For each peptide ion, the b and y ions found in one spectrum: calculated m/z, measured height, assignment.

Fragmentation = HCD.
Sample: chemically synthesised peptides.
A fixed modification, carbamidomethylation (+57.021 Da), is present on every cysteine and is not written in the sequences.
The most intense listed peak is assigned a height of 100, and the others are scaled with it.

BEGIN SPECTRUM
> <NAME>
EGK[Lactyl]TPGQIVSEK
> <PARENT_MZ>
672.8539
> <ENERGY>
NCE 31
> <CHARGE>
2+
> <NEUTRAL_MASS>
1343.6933
147.113 = 24 <y1>
276.155 = 6 <y2>
363.187 = 21 <y3>
387.187 = 40 <b3>
429.240 = 17 <y8 2+>
442.230 = 9 <b8 2+>
462.256 = 11 <y4>
479.764 = 3 <y9 2+>
488.235 = 8 <b4>
535.280 = 2 <b10 2+>
575.340 = 5 <y5>
579.822 = 1 <y10 2+>
760.420 = 14 <y7>
770.368 = 3 <b7>
857.473 = 100 <y8>
958.520 = 25 <y9>
982.520 = 2 <b9>
END SPECTRUM

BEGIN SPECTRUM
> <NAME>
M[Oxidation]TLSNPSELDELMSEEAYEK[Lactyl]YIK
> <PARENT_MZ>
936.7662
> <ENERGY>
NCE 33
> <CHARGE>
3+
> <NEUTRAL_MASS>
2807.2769
147.113 = 77 <y1>
249.090 = 58 <b2>
260.197 = 27 <y2>
362.174 = 50 <b3>
423.260 = 68 <y3>
449.206 = 22 <b4>
563.249 = 27 <b5>
623.376 = 77 <y4>
752.419 = 57 <y5>
876.377 = 37 <b8>
915.482 = 100 <y6>
986.519 = 87 <y7>
989.461 = 27 <b9>
1104.488 = 38 <b10>
1115.562 = 64 <y8>
1233.530 = 72 <b11>
1244.604 = 35 <y9>
1331.637 = 93 <y10>
1462.677 = 53 <y11>
END SPECTRUM

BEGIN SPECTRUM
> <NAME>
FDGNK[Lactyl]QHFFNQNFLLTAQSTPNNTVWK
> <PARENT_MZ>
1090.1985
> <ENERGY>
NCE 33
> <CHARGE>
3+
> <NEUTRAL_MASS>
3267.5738
147.113 = 33 <y1>
333.192 = 34 <y2>
647.351 = 16 <y5>
718.323 = 17 <b11 2+>
775.345 = 35 <b12 2+>
848.879 = 40 <b13 2+>
858.447 = 100 <y7>
899.401 = 18 <b7>
959.495 = 27 <y8>
1046.526 = 27 <y9>
1174.585 = 35 <y10>
1193.537 = 17 <b9>
1245.622 = 32 <y11>
1307.580 = 19 <b10>
1346.670 = 39 <y12>
1459.754 = 17 <y13>
1696.750 = 16 <b13>
END SPECTRUM

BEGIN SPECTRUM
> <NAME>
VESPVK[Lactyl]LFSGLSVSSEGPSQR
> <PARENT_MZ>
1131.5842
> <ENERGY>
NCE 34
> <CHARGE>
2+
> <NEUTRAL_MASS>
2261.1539
175.119 = 20 <y1>
229.118 = 15 <b2>
303.178 = 5 <y2>
316.150 = 11 <b3>
413.203 = 9 <b4>
487.262 = 13 <y4>
512.271 = 8 <b5>
544.284 = 46 <y5>
673.326 = 5 <y6>
712.388 = 13 <b6>
760.358 = 15 <y7>
825.472 = 7 <b7>
847.390 = 47 <y8>
946.459 = 21 <y9>
972.540 = 5 <b8>
974.013 = 5 <y18 2+>
1033.491 = 65 <y10>
1059.572 = 5 <b9>
1146.575 = 17 <y11>
1203.596 = 57 <y12>
1290.628 = 93 <y13>
1437.697 = 100 <y14>
1550.781 = 59 <y15>
1750.897 = 15 <y16>
END SPECTRUM

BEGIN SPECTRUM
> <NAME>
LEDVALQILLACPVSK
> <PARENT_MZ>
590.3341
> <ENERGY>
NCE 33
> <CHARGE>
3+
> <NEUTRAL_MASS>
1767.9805
147.113 = 26 <y1>
234.145 = 28 <y2>
243.134 = 19 <b2>
295.652 = 2 <y5 2+>
333.213 = 6 <y3>
358.161 = 23 <b3>
430.266 = 94 <y4>
457.229 = 13 <b4>
528.266 = 40 <b5>
590.297 = 68 <y5>
641.350 = 24 <b6>
661.334 = 86 <y6>
769.409 = 41 <b7>
774.418 = 100 <y7>
882.493 = 21 <b8>
887.502 = 52 <y8>
995.577 = 4 <b9>
1000.586 = 17 <y9>
1128.645 = 3 <y10>
END SPECTRUM

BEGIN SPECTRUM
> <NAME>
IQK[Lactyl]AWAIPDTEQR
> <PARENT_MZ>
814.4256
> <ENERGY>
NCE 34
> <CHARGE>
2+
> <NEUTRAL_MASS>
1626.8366
175.119 = 34 <y1>
242.150 = 21 <b2>
303.178 = 17 <y2>
373.177 = 3 <y6 2+>
432.220 = 4 <y3>
442.266 = 32 <b3>
513.303 = 8 <b4>
533.268 = 38 <y4>
699.382 = 5 <b5>
745.348 = 100 <y6>
770.420 = 5 <b6>
858.432 = 28 <y7>
929.469 = 51 <y8>
1115.548 = 66 <y9>
1186.585 = 50 <y10>
1386.701 = 31 <y11>
END SPECTRUM

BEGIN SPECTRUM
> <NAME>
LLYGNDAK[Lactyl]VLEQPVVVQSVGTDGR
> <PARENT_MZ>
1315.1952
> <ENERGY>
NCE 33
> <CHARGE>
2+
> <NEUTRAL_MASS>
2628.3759
175.119 = 13 <y1>
227.175 = 5 <b2>
232.140 = 46 <y2>
347.167 = 6 <y3>
448.215 = 5 <y4>
505.237 = 29 <y5>
604.305 = 8 <y6>
676.330 = 3 <b6>
691.337 = 24 <y7>
747.367 = 6 <b7>
819.396 = 26 <y8>
918.464 = 38 <y9>
947.483 = 7 <b8>
1017.532 = 23 <y10>
1046.552 = 8 <b9>
1116.601 = 5 <y11>
1213.654 = 100 <y12>
1341.712 = 33 <y13>
1470.755 = 40 <y14>
1583.839 = 46 <y15>
1682.907 = 23 <y16>
1883.023 = 7 <y17>
1954.060 = 5 <y18>
END SPECTRUM

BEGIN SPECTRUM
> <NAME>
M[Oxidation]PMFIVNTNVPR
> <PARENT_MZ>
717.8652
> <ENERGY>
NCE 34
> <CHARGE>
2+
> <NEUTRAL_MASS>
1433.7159
175.119 = 21 <y1>
272.172 = 40 <y2>
371.240 = 4 <y3>
485.283 = 6 <y4>
586.331 = 13 <y5>
700.374 = 43 <y6>
799.442 = 100 <y7>
912.526 = 74 <y8>
1059.595 = 27 <y9>
END SPECTRUM

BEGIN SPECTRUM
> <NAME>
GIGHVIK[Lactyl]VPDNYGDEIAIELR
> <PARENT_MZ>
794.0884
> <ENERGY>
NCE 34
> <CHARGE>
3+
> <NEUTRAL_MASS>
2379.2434
171.113 = 27 <b2>
175.119 = 100 <y1>
228.134 = 9 <b3>
288.203 = 15 <y2>
417.246 = 7 <y3>
601.367 = 19 <y5>
714.451 = 13 <y6>
777.462 = 16 <b7>
843.493 = 7 <y7>
876.530 = 12 <b8>
958.520 = 6 <y8>
1015.542 = 25 <y9>
END SPECTRUM

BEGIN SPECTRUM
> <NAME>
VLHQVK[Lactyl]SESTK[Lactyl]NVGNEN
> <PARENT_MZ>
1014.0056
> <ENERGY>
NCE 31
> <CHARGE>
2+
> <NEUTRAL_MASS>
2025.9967
133.061 = 11 <y1>
262.103 = 39 <y2>
350.219 = 19 <b3>
376.146 = 46 <y3>
433.168 = 43 <y4>
478.277 = 12 <b4>
532.236 = 71 <y5>
577.346 = 45 <b5>
646.279 = 27 <y6>
775.371 = 7 <y13 2+>
777.462 = 100 <b6>
797.925 = 8 <b13 2+>
826.436 = 6 <b14 2+>
947.979 = 25 <b16 2+>
993.536 = 9 <b8>
1080.568 = 23 <b9>
1181.616 = 10 <b10>
1381.732 = 44 <b11>
1495.775 = 5 <b12>
1594.844 = 24 <b13>
1765.908 = 16 <b15>
END SPECTRUM